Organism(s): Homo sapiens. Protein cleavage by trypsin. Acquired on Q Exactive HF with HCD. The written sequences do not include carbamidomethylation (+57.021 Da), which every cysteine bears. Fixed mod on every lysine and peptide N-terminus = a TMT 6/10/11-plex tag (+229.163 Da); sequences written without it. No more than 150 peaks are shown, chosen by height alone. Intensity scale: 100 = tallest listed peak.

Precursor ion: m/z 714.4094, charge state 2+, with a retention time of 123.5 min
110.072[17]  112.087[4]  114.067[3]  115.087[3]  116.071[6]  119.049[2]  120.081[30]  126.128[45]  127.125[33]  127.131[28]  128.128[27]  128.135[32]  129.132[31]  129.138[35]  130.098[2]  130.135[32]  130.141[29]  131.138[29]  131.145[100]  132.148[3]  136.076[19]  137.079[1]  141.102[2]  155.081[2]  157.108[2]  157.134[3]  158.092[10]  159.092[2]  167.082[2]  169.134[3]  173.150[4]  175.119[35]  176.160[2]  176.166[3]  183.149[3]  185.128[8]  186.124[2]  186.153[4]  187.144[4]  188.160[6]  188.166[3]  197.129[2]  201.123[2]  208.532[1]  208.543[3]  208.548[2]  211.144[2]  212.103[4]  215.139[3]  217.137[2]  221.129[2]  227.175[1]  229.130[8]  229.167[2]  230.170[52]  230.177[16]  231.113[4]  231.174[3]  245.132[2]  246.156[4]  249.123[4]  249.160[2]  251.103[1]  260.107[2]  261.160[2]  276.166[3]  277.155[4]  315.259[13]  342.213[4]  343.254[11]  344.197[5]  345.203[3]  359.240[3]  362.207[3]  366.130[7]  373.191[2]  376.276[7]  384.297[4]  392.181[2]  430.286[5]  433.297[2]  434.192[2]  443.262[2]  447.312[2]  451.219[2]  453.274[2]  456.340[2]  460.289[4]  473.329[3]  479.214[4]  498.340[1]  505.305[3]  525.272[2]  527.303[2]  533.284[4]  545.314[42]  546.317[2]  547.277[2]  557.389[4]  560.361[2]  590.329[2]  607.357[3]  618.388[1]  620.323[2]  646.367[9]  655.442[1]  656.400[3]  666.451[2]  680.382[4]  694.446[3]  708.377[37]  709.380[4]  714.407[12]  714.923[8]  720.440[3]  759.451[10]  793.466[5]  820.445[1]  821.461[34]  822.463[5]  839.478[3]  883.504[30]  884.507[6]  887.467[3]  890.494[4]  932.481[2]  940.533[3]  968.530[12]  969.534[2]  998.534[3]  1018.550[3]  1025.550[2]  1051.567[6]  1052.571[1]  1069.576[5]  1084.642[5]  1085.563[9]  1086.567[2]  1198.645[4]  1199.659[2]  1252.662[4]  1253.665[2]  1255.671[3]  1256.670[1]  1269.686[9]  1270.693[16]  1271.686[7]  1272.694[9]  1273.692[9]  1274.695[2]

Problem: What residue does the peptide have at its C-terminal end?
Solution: R = arginine.

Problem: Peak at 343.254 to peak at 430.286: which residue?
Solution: Subtraction gives 87.032, which matches the residue mass of serine (S) (87.032).

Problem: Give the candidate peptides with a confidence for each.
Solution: LSDYLFTLAR
Posterior probability: 99%

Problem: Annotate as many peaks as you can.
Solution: 175.119 y1 | 246.156 y2 | 359.240 y3 | 460.289 y4 | 607.357 y5 | 720.440 y6 | 883.504 y7 | 998.534 y8 | 1085.563 y9 | 343.254 b1 | 430.286 b2 | 545.314 b3 | 708.377 b4 | 821.461 b5 | 968.530 b6 | 1069.576 b7 | 157.108 y1-H2O | 158.092 y1-NH3 | 229.130 y2-NH3 | 342.213 y3-NH3 | 443.262 y4-NH3 | 590.329 y5-NH3 | 527.303 b3-H2O | 1051.567 b7-H2O | 315.259 a1 | 680.382 a4 | 793.466 a5 | 940.533 a6 | 714.407 precursor^2 | 157.134 internal LA-CO | 185.128 internal LA | 187.144 internal TL-CO | 197.129 internal TL-H2O | 215.139 internal TL | 221.129 internal FT-CO | 231.113 internal FT-H2O | 249.123 internal FT | 249.160 internal YL-CO | 261.160 internal LF | 277.155 internal YL | 344.197 internal LFT-H2O | 362.207 internal LFT | 366.130 internal SDY | 392.181 internal DYL | 479.214 internal SDYL | 525.272 internal YLFT | 112.087 Imm-R-NH3 | 120.081 Imm-F | 136.076 Imm-Y | 230.170 intact tag | 126.128 reporter | 127.125 reporter | 127.131 reporter | 128.128 reporter | 128.135 reporter | 129.132 reporter | 129.138 reporter | 130.135 reporter | 130.141 reporter | 131.138 reporter | 131.145 reporter | 132.148 reporter isotope | 137.079 Imm-Y isotope | 231.174 intact tag isotope | 345.203 internal LFT-H2O isotope | 546.317 b3 isotope | 709.380 b4 isotope | 822.463 b5 isotope | 884.507 y7 isotope | 969.534 b6 isotope | 1052.571 b7-H2O isotope | 1086.567 y9 isotope

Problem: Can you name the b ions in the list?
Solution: b1, b2, b3, b4, b5, b6 and b7.

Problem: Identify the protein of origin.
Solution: Corrinoid adenosyltransferase MMAB (MMAB, Q96EY8), residues 216 to 225.